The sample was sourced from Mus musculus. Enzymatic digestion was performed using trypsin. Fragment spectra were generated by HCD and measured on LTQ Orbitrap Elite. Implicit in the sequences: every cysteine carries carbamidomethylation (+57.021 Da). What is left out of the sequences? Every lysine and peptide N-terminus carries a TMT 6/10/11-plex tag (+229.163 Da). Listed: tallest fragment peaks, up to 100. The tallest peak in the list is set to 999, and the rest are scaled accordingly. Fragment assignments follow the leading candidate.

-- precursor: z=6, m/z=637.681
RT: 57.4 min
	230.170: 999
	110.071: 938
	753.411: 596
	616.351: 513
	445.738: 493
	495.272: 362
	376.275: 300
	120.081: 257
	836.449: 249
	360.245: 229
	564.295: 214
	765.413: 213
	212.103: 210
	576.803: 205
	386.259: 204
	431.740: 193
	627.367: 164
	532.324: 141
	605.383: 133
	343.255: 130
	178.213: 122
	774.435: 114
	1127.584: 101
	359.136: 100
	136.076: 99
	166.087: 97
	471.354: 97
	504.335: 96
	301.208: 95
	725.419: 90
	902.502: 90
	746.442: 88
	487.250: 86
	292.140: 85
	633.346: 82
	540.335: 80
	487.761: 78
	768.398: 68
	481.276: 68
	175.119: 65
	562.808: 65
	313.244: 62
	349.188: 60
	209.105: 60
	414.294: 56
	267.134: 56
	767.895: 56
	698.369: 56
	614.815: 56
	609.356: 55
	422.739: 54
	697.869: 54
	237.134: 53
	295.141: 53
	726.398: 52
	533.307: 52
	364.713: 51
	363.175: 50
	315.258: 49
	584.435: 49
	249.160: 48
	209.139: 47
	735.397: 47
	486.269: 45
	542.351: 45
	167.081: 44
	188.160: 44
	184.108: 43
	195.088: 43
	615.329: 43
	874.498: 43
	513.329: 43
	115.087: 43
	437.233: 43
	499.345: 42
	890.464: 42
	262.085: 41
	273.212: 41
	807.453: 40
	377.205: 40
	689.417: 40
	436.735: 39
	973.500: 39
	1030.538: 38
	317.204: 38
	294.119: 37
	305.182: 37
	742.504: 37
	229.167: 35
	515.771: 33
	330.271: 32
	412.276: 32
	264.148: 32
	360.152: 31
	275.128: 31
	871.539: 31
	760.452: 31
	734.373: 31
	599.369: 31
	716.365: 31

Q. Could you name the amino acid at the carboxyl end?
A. The residue is lysine (K).

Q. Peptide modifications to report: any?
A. Yes. What should be reported: oxidation on M18.

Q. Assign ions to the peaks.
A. y1 +K = 376.275, y2 +Q = 504.335, y3 +T = 605.383, y4 +C = 765.413, y5 +A = 836.449, y6 +H = 973.500, y7 +G = 1030.538, y7++ = 515.771, y8 +P = 1127.584, y8++ = 564.295, y9++ +T = 614.815, b1 +A = 301.208, b2 +L = 414.294, b4 +SD = 616.351, b5 +H = 753.411, b5++ = 377.205, b6 +H = 890.464, b6++ = 445.738, b7++ +V = 495.272, b8++ +Y = 576.803, b9++ +L = 633.346, b10++ +E = 697.869, b5-H2O = 735.397, b6-H2O++ = 436.735, b7-H2O++ = 486.269, b12-H2O++ = 767.895, a1 = 273.212, a5 = 725.419, int PN-CO = 184.108, int GH = 195.088, int HA = 209.105, int HV-CO = 209.139, int PN = 212.103, int HV = 237.134, int NM(+15.99) = 262.085, int HH = 275.128, int PGH = 292.140, int PNM(+15.99) = 359.136, int PGHA = 363.175, int LLK = 584.435, immonium H = 110.071, immonium Y = 136.076, cleaved tag = 230.170, b6-H2O++ isotope = 437.233, b10++ isotope = 698.369, b12-H2O++ isotope = 768.398

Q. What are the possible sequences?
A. {"ALSDHHVYLEGTLLKPNM(+15.99)VTPGHACTQK": "near certain, 99%"}

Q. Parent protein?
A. Fructose-bisphosphate aldolase A (Aldoa, P05064), residues 216 to 243 (shared; other genes: 1).

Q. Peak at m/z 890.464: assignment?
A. m/z 890.464 is assigned as b6, that is, the first 6 residues (ALSDHH), charge 1+.

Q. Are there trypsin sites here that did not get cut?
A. None present.